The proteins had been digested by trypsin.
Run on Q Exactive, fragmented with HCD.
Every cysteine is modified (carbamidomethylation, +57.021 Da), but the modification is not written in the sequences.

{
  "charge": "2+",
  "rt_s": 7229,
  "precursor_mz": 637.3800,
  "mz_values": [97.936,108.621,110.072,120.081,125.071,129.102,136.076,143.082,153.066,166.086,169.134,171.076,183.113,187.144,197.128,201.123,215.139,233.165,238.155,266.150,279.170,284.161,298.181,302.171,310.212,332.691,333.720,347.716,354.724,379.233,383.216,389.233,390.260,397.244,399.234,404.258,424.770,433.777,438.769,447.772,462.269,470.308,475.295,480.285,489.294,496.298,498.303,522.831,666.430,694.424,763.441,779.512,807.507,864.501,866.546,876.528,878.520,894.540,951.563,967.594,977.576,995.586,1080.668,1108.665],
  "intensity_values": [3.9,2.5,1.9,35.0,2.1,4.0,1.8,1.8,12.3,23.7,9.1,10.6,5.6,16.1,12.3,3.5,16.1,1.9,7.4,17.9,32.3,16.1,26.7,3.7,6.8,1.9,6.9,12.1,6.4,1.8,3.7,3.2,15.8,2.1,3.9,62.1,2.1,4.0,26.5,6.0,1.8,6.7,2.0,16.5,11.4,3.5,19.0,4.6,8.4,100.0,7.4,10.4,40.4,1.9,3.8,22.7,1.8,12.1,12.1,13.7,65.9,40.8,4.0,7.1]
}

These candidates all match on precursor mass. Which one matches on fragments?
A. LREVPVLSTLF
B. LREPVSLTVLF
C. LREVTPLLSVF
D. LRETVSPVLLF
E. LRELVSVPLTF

The answer is LREVPVLSTLF, option A. Number of matched b and y ions: 13 for A, 7 for B, 4 for C, 6 for D and 5 for E.

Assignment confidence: confident
Marked peaks: 120.081 F immonium, 166.086 y1, 169.134 int(VP-CO), 183.113 int(LS-H2O), 187.144 int(TL-CO), 197.128 int(VP), 201.123 int(LS), 215.139 int(TL), 279.170 y2, 284.161 int(LST-H2O), 298.181 b5^2, 302.171 int(LST), 310.212 int(PVL), 347.716 b6^2, 397.244 int(PVLS), 399.234 b3, 404.258 b7^2, 438.769 b8-H2O^2, 447.772 b8^2, 470.308 a4, 489.294 b9-H2O^2, 498.303 b4, 666.430 a6, 694.424 b6, 779.512 a7, 807.507 b7, 866.546 a8, 876.528 b8-H2O, 894.540 b8, 967.594 a9, 977.576 b9-H2O, 995.586 b9, 1108.665 b10